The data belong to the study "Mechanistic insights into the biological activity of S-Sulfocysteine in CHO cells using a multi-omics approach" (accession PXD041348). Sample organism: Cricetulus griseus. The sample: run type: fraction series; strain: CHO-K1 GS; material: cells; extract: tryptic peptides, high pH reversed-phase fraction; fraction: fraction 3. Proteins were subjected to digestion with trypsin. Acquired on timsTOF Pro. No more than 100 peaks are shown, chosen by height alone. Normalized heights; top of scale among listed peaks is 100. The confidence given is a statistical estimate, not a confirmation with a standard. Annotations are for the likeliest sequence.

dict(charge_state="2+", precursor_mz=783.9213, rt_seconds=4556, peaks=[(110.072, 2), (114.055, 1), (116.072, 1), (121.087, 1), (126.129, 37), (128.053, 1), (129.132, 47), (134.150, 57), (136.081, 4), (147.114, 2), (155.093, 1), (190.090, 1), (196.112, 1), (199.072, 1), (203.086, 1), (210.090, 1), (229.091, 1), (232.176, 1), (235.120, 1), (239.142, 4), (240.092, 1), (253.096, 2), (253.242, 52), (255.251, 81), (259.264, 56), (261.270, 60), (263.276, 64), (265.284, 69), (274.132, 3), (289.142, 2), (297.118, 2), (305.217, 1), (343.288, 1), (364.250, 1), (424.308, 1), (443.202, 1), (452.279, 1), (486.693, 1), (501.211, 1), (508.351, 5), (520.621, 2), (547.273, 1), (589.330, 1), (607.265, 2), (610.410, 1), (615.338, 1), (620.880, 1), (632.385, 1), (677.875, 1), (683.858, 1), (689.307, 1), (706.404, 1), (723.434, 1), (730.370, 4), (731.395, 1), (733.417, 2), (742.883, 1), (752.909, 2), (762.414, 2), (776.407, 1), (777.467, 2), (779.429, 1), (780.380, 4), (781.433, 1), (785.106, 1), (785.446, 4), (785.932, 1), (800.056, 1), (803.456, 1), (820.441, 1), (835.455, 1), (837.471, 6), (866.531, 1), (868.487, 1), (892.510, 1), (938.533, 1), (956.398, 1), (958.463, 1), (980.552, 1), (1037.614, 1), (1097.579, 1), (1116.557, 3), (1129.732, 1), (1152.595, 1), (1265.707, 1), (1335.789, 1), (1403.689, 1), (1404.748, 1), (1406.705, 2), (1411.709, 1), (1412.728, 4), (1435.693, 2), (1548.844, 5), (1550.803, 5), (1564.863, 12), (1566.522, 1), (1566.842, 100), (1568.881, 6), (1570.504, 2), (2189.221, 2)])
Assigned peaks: 508.351 = y2, 723.434 = y4, 837.471 = y5, 452.279 = b1, 615.338 = b2, 730.370 = b3, 958.463 = b5, 706.404 = y4-NH3, 820.441 = y5-NH3, 1566.842 = precursor, 126.129 = reporter ion, 129.132 = reporter ion, 134.150 = reporter ion
Suggested sequence: [TMTpro]-FYDNNTGK[TMTpro] [0.90]
PTMs: a TMTpro tag on the N-terminus and a TMTpro tag on K8 | Elemental formula: C58[13C]14H109N13[15N]4O21 | Explained intensity: 33% | Backbone bonds with an ion: 6 of 7 | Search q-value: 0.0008 | Residues the ladder does not order: G7-K8